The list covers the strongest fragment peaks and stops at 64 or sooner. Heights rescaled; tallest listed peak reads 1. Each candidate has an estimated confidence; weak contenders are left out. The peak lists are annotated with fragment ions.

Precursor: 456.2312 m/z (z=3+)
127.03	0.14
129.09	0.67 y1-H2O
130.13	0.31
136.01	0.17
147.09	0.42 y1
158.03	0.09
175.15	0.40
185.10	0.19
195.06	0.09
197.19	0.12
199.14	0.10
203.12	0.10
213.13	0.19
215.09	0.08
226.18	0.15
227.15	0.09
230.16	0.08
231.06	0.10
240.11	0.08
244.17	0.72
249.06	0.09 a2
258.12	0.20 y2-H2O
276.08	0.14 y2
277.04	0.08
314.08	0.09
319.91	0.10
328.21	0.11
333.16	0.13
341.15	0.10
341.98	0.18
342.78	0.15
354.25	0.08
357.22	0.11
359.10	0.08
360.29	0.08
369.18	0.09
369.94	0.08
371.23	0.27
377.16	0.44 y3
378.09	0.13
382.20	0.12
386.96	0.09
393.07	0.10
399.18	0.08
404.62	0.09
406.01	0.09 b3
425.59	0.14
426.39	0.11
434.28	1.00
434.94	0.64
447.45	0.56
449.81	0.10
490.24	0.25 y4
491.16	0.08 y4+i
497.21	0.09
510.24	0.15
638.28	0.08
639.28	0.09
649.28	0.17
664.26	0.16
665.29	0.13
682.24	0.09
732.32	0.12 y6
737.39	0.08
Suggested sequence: M[+15.9949]EETKELITEK
Posterior probability: 99%
Mass error: +1.5 ppm
Bonds covered: 6 of 10
Species: Mus musculus
Order not shown by the fragments: M1-E3, T4-K5, E6-L7

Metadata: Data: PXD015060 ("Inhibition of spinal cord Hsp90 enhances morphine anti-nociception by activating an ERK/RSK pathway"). Organism: Mus musculus. Recorded on Orbitrap Fusion Lumos. Fragment tolerance: 0.5 m/z.